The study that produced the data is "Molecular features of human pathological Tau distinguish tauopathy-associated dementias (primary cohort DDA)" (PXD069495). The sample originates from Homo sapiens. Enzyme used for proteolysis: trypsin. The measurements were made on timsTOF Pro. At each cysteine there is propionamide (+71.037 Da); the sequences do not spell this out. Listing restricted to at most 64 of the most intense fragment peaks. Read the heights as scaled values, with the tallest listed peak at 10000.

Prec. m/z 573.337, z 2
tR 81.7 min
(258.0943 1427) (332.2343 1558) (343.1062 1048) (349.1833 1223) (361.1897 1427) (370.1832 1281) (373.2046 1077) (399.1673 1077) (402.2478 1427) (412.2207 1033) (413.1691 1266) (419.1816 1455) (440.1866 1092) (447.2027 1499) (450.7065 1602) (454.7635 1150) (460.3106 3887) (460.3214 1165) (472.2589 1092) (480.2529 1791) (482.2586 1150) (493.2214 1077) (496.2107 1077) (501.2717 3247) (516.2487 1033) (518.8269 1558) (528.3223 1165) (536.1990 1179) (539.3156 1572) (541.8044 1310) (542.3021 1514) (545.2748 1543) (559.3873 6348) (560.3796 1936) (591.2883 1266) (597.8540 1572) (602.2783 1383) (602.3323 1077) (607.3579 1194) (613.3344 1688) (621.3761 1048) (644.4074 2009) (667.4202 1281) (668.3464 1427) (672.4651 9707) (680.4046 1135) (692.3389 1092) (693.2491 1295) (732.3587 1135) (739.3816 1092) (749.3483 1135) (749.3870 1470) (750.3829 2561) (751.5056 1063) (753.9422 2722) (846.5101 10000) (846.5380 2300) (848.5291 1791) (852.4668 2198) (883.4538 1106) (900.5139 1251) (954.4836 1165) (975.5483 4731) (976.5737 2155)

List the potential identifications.
1. GLECLVSILK	very high, 99%

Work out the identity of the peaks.
ion	m/z
y4	460.3106
y5	559.3873
y6	672.4651
y7	846.5101
y8	975.5483
b6-H2O	668.3464
internal ECLV	516.2487

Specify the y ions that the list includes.
y4, y5, y6, y7 and y8.

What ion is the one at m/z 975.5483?
m/z 975.5483 = y8; the last 8 residues (ECLVSILK), charge 1+.